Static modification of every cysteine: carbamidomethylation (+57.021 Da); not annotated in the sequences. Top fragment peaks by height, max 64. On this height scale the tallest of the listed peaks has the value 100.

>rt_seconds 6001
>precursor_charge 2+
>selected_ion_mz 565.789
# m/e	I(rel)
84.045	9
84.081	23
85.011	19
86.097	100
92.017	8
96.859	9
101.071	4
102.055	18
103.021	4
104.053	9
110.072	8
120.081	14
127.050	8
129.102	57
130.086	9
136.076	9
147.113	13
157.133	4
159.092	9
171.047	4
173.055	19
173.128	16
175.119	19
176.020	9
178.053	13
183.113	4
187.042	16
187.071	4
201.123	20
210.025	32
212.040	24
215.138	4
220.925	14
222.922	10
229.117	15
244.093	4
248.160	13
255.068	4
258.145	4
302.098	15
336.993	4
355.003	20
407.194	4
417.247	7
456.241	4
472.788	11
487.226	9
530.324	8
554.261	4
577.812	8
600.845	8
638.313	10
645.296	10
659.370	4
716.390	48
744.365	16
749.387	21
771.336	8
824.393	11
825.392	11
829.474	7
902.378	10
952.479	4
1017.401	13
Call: GDELGELLER [0.99]
Elemental formula: C47H79N13O19 | Calculated monoisotopic mass: 1129.5615 Da | Share of listed intensity explained: 30% | Bond coverage: 7 of 9 | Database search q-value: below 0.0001 | From protein: Flagellar protein FlgN (PA3352, Q9HYP4) | Order taken from the database: G1-D2, L8-E9
Interpreted peaks: 84.045 [imm. E-H2O], 86.097 [imm. L/I], 102.055 [imm. E], 173.055 [b2], 175.119 [y1], 302.098 [b3], 417.247 [y3], 530.324 [y4], 659.370 [y5], 716.390 [y6], 829.474 [y7]

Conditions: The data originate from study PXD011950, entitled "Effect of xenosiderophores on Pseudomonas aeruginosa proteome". The sample was obtained from Pseudomonas aeruginosa PAO1. Sample details: strain: PAO1; material: cell lysate; medium: iron-starvation medium. Proteolysis: trypsin. The mass spectrometer used for acquisition was Q Exactive.